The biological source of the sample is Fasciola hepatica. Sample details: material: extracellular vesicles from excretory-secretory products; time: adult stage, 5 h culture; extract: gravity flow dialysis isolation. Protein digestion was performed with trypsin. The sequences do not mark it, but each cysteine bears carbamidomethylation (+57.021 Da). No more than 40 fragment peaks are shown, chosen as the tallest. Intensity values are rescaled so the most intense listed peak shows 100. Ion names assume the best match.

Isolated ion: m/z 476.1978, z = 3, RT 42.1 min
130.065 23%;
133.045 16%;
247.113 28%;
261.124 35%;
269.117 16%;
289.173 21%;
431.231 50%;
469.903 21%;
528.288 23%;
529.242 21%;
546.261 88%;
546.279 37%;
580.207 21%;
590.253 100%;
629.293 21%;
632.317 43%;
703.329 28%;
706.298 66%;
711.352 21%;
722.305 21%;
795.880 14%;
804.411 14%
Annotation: 546.261 is y4+; 706.298 is y5+ +C; 247.113 is b2+ +VM[+15.9949]; 590.253 is b5+ +IDD; 529.242 is y4-NH3+; 133.045 is imm(C(cam))
Putative peptide: VM[+15.9949]IDDMCDQQR, probability 98%
Modified residues: oxidation on M2 | Formula: C54H91N17O22S3 | Monoisotopic mass: 1425.5687 Da | Mass error: +2.0 ppm | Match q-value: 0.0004 | Source protein: Uncharacterized protein (D915_006240, A0A4E0RQN5) | Species: Fasciola hepatica | Order not fixed by the main ion series: V1-M2, I3-D5, D8-R11